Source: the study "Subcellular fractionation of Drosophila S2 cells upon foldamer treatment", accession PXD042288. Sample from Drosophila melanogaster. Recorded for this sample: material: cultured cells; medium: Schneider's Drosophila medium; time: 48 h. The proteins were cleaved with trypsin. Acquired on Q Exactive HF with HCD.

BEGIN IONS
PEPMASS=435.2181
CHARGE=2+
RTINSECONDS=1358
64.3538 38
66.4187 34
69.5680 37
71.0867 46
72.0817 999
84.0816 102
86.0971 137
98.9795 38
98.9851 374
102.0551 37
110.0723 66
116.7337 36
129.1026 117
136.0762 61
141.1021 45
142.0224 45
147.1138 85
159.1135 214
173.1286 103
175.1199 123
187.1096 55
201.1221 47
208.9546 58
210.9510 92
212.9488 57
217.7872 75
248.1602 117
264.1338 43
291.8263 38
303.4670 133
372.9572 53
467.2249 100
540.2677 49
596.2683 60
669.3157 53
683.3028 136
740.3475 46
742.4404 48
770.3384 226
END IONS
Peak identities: y1 +K at 147.1138, y2 +T at 248.1602, y4 +YE at 540.2677, y5 +E at 669.3157, b2 +VT at 201.1221, y1-18 at 129.1026, a2 at 173.1286, imm(V) at 72.0817, imm(K-17) at 84.0816, imm(E) at 102.0551, imm(Y) at 136.0762
Likeliest peptide: VTEYETK
Probability correct: 95%
Modified residues: none
Chemical formula: C38H60N8O15
Precursor error: +4.4 ppm
Cleavages seen: 4 of 6
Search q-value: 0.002
Neutral mass: 868.422 Da